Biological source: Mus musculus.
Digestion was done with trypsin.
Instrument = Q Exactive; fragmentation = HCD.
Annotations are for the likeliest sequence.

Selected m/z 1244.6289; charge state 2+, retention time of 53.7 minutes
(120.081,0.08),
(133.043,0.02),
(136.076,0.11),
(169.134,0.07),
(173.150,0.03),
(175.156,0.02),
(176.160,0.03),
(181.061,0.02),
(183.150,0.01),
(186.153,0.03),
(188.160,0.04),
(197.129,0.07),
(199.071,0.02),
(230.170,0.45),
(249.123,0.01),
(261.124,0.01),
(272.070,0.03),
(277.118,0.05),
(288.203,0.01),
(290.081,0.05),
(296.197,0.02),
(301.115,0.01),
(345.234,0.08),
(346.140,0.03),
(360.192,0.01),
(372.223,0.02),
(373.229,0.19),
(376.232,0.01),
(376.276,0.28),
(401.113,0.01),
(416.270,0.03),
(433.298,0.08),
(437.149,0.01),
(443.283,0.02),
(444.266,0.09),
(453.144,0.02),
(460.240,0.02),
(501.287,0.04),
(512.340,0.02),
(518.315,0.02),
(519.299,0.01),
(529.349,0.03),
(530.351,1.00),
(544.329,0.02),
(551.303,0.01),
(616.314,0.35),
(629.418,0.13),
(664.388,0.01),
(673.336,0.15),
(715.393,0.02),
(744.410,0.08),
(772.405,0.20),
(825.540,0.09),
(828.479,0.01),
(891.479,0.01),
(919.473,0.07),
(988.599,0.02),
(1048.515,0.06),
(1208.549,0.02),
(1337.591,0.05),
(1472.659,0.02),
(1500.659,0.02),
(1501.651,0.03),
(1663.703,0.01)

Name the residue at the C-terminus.
Lysine, K.

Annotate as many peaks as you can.
376.276: y1; 433.298: y2; 530.351: y3; 629.418: y4; 825.540: y6; 988.599: y7; 373.229: b1; 444.266: b2; 501.287: b3; 616.314: b4; 673.336: b5; 772.405: b6; 919.473: b7; 1048.515: b8; 1208.549: b9; 1337.591: b10; 1500.659: b11; 1663.703: b12; 512.340: y3-18; 345.234: a1; 416.270: a2; 744.410: a6; 891.479: a7; 1472.659: a11; 169.134: int PV-28; 197.129: int PV; 249.123: int FE-28; 261.124: int YP; 272.070: int EC(cam)-18; 277.118: int FE; 290.081: int EC(cam); 296.197: int PVV; 301.115: int AGDG; 360.192: int YPV; 437.149: int FEC(cam); 453.144: int C(cam)EY; 120.081: immonium F; 133.043: immonium C(cam); 136.076: immonium Y; 230.170: cleaved tag; 1501.651: b11 13C

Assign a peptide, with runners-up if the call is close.
(tmt)-E(me)AGDGVFEC(cam)EYYPVVPGK(tmt) (very likely, 90%)